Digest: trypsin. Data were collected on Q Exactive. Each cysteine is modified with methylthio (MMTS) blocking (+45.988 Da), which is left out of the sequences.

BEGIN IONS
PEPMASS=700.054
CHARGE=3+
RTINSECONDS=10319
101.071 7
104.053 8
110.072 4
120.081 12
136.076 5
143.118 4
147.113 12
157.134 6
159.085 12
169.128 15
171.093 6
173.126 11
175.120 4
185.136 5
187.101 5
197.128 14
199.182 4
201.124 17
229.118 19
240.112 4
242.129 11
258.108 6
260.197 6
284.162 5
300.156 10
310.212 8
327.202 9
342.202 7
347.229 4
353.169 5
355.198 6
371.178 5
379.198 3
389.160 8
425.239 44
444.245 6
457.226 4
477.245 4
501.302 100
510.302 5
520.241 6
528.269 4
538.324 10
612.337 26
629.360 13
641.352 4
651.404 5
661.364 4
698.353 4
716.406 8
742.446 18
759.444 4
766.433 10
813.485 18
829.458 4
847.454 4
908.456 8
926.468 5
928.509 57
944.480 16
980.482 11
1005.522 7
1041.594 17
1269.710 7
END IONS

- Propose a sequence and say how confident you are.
  ISTSMPVLDLIDAIQPGSIK
Match probability: 0.99
Other candidates: -

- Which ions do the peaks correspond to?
  imm. Q 101.071, imm. M 104.053, y1 147.113, a2 173.126, internal-PV 197.128, b2 201.124, internal-LD 229.118, y2 260.197, b3-H2O 284.162, internal-IDA 300.156, internal-PVL 310.212, internal-LDL 342.202, y3 347.229, internal-PGSI 355.198, internal-PVLD 425.239, y5 501.302, b5 520.241, internal-PVLDL 538.324, y6-NH3 612.337, y6 629.360, internal-PVLDLI 651.404, b7-H2O 698.353, y7 742.446, y8 813.485, b8 829.458, b9-H2O 926.468, y9 928.509, b9 944.480, y10 1041.594, y12 1269.710

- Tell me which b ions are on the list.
  b2, b5, b8 and b9.

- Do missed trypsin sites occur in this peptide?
  Missed cleavages: none.